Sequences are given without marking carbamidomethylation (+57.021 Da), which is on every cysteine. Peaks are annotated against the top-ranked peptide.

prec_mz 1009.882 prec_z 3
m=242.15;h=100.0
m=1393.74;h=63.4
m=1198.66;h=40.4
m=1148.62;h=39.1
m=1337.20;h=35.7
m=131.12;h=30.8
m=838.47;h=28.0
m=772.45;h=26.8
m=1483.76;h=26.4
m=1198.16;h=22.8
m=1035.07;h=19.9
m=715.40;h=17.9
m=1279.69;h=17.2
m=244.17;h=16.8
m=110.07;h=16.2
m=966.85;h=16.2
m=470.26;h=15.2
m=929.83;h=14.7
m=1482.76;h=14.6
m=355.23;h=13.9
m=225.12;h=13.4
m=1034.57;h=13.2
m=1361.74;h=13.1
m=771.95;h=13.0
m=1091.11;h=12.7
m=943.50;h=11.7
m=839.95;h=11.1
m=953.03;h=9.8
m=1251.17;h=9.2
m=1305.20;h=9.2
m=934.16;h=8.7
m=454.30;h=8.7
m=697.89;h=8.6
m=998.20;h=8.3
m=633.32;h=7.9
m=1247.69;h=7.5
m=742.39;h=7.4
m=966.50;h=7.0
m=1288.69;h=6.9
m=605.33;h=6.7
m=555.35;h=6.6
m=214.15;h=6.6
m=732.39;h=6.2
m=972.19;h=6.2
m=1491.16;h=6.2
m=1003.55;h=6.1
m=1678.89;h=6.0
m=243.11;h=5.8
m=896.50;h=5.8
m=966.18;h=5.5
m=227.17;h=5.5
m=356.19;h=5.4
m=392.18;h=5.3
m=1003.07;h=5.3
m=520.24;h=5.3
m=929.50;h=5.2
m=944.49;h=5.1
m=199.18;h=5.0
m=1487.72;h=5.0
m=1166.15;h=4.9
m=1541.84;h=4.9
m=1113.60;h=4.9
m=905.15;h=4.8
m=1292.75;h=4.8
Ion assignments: 110.07 imm(H), 199.18 internal LL-CO, 214.15 a2, 225.12 b2-NH3, 227.17 internal LL, 242.15 b2, 244.17 y2, 355.23 b3, 392.18 internal LDY, 454.30 y4, 470.26 b4, 520.24 internal QLDY, 555.35 y5, 605.33 a5, 633.32 b5, 697.89 y13^2, 732.39 b6, 838.47 y8, 839.95 y15^2, 896.50 y16^2, 929.50 y24^3, 929.83 y24^3 iso1, 953.03 y17^2, 1034.57 y18^2, 1035.07 y18^2 iso1, 1091.11 y19^2, 1148.62 y20^2, 1198.16 y21^2, 1198.66 y21^2 iso1, 1247.69 y22-CH4SO^2, 1279.69 y22^2, 1305.20 y23-CH4SO^2, 1337.20 y23^2, 1361.74 y24-CH4SO^2, 1393.74 y24^2, 1541.84 y14, 1678.89 y15
Call: LQLDYVDLYLLHFPM(+15.99)ALKPGETPLPK, probability 0.99
Chemical formula: C144H223N31O38S | Calculated mass: 3026.6191 Da | Backbone bonds with an ion: 16 of 25 | Source protein: Aldo-keto reductase family 1 member C4 (AKR1C4, P17516)

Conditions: The sample derives from Homo sapiens. The sample: clinical group: histologically normal; time: adult; material: liver; extract: SDS-PAGE gel protein fractionation; method: gel fractionation, LTQ Orbitrap Velos; fraction: 02. The digesting enzyme was trypsin. Acquired with HCD fragmentation.